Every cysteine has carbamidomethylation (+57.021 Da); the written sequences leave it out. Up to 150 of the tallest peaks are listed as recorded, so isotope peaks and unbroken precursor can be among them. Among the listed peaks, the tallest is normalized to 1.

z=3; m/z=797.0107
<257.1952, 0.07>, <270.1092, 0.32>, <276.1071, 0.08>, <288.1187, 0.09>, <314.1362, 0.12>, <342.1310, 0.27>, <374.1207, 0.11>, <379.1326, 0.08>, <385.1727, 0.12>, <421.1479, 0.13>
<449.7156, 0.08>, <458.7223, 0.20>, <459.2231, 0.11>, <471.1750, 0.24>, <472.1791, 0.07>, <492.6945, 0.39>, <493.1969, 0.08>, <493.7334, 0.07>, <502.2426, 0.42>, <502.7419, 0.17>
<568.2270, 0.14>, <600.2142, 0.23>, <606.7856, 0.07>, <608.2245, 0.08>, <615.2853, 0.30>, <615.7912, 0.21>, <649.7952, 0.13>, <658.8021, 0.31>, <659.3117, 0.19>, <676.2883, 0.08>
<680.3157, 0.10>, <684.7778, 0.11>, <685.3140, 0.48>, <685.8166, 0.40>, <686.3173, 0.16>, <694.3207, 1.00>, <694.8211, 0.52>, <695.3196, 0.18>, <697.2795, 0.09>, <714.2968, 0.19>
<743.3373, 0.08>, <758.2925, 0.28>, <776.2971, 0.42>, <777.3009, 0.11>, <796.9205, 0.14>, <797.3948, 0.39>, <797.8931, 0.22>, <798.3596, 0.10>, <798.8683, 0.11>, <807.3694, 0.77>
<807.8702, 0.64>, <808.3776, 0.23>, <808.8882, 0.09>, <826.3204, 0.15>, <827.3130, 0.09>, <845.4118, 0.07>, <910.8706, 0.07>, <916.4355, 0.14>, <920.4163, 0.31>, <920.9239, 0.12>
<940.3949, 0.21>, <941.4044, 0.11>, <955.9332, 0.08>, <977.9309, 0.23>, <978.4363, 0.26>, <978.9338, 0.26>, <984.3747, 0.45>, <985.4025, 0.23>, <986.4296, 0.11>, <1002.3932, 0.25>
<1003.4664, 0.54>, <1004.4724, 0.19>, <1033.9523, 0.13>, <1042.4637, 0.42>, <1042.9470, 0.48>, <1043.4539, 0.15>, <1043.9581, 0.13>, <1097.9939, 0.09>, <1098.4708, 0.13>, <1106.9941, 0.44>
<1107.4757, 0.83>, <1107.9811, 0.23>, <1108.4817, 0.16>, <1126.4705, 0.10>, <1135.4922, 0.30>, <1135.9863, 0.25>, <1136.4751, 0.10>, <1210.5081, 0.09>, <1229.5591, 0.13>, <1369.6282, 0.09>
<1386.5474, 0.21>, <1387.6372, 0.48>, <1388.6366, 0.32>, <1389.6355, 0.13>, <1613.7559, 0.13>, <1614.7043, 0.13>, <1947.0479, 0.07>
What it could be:
#1 KKPSDSDSASPESAPEPEDEEGT, probability 0.99
PTMs: none
Molecular formula: C96H149N25O46
Monoisotopic mass: 2388.0089 Da
Intensity explained: 68%
Source protein: Uncharacterized protein (MXAN_1418, Q1DCE8)
Location: 356-378
Organism: Myxococcus xanthus
Neutral mass: 2388.010 Da
Order not shown by the fragments: P3-S8, P11-E12, P15-E16, P17-E18, E21-G22
What each peak is: {"776.2971": "y7", "1002.3932": "y9", "1386.5474": "y13", "257.1952": "b2", "845.4118": "b8", "916.4355": "b9", "458.7223": "b9(2+)", "1003.4664": "b10", "502.2426": "b10(2+)", "1229.5591": "b12", "615.2853": "b12(2+)", "658.8021": "b13(2+)", "1387.6372": "b14", "694.3207": "b14(2+)", "1613.7559": "b16", "807.3694": "b16(2+)", "920.4163": "b18(2+)", "977.9309": "b19(2+)", "1042.4637": "b20(2+)", "1135.4922": "b22(2+)", "288.1187": "y3-H2O", "758.2925": "y7-H2O", "984.3747": "y9-H2O", "449.7156": "b9-H2O(2+)", "986.4296": "b10-NH3", "493.7334": "b10-NH3(2+)", "649.7952": "b13-H2O(2+)", "1369.6282": "b14-H2O", "685.3140": "b14-H2O(2+)", "798.8683": "b16-NH3(2+)", "1033.9523": "b20-NH3(2+)", "1098.4708": "b21-NH3(2+)", "1126.4705": "b22-H2O(2+)", "314.1362": "SPE internal", "342.1310": "PED internal", "374.1207": "EDE internal", "385.1727": "ASPE internal", "471.1750": "EPED internal", "568.2270": "PEPED internal", "600.2142": "PEDEE internal", "459.2231": "b9(2+) M+1", "472.1791": "EPED internal M+1", "502.7419": "b10(2+) M+1", "615.7912": "b12(2+) M+1", "685.8166": "b14-H2O(2+) M+1", "686.3173": "b14-H2O(2+) M+2", "694.8211": "b14(2+) M+1", "695.3196": "b14(2+) M+2", "777.3009": "y7 M+1", "807.8702": "b16(2+) M+1", "808.3776": "b16(2+) M+2", "920.9239": "b18(2+) M+1", "978.4363": "b19(2+) M+1", "978.9338": "b19(2+) M+2", "1004.4724": "b10 M+1", "1135.9863": "b22(2+) M+1", "1388.6366": "b14 M+1", "1389.6355": "b14 M+2"}

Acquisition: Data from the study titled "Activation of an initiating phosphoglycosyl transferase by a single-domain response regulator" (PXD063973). The sample was taken from Myxococcus xanthus DK 1622. Sample conditions: strain: DK1622 background; material: cells. Enzymatic digestion was performed using trypsin. The spectra come from Orbitrap Exploris 480, and fragmentation was by HCD.